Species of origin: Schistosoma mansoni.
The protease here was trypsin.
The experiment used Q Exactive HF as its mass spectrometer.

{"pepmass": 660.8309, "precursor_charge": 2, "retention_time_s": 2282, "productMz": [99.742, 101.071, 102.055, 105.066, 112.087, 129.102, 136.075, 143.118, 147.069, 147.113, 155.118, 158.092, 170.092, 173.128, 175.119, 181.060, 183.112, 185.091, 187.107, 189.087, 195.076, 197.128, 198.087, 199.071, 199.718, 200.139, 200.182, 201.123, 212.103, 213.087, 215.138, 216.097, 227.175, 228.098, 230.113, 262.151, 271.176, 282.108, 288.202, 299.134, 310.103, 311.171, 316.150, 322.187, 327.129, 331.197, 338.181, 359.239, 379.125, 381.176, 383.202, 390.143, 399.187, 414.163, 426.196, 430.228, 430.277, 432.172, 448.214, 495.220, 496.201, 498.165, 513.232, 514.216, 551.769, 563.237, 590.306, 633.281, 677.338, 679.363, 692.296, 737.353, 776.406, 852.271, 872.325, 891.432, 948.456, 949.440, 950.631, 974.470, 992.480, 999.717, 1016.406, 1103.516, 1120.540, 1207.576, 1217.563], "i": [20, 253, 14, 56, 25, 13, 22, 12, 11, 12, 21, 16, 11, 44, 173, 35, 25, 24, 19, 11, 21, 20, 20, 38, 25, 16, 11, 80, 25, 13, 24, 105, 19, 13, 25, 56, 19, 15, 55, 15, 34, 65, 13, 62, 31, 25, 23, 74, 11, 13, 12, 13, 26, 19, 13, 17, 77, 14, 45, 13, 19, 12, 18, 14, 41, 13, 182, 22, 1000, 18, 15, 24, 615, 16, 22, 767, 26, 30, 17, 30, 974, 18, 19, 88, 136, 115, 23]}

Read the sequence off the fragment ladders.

Converting the precursor at m/z 660.8309 (2+) to neutral mass gives 1319.647 Da.

The y series goes from the C-terminus, and its starting value is water plus a proton (19.018):
y1 175.119: +156.101 = R
y2 288.202: +113.083 = L/I
y3 359.239: +71.037 = A
y4 430.277: +71.038 = A
y5 590.306: +160.029 = C(+57.02)
y6 677.338: +87.032 = S
y7 776.406: +99.068 = V
y8 891.432: +115.026 = D
y9 992.480: +101.048 = T
y10 1120.540: +128.060 = Q
y11 1207.576: +87.036 = S
Spacing between the final y ion and MH+: 113.08 = L/I

b ions, from the N-terminus, starting at a proton (1.007):
b2 201.123: +200.116 = a gap consistent with L/I + S, or T + V
b4 430.228: +229.105 = a gap consistent with Q + T

This spectrum was matched to LSQTDVSC(cam)AALR, which has a computed mass of 1319.650 Da. The ladders do not distinguish L from I.

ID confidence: 0.99
Peak assignments:
mz,ion
101.07,imm. Q
112.09,imm. R-NH3
158.09,y1-NH3+
173.13,a2+
175.12,y1+
183.11,b2-H2O+
187.11,int(VS)
198.09,int(SQ-H2O)
201.12,b2+
212.10,int(QT-H2O)
216.10,int(SQ)
230.11,int(QT)
271.18,y2-NH3+
288.20,y2+
311.17,b3-H2O+
316.15,int(TDV)
359.24,y3+
390.14,int(SC(cam)AA)
430.23,b4+
430.28,y4+
432.17,int(SQTD)
551.77,y10-H2O++
590.31,y5+
677.34,y6+
776.41,y7+
891.43,y8+
974.47,y9-H2O+
992.48,y9+
1103.52,y10-NH3+
1120.54,y10+
1207.58,y11+